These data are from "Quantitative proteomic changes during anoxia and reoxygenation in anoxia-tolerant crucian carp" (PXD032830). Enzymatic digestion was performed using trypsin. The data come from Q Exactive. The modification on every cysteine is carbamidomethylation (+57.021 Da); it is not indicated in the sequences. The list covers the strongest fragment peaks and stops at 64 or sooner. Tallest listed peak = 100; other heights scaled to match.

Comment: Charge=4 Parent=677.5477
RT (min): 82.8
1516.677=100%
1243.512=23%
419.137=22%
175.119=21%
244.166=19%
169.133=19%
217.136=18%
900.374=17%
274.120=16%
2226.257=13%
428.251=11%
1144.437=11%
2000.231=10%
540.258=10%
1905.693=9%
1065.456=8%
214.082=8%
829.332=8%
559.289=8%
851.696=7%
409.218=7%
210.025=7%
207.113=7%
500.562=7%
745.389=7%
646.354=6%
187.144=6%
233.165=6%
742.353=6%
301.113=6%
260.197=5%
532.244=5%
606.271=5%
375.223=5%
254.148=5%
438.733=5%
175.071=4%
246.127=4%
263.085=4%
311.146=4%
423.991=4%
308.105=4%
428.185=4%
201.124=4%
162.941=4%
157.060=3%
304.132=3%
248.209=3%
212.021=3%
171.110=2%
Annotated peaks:
157.060 b2-H2O
175.071 b2
175.119 y1
214.082 b3-H2O
301.113 b4-H2O
409.218 y3
540.258 y4
829.332 y6
900.374 y7
1144.437 y9
1243.512 y10
Best hit: SSGSFLGGMFGGNHKVEDACEMYAR
Match probability: 90%
Lower-ranked matches: none
Mass error: -0.3 ppm | Bonds covered: 8 of 24 | Neutral mass: 2706.162 Da | Order not shown by the fragments: G3-K15, E17-D18, C20-E21, Y23-A24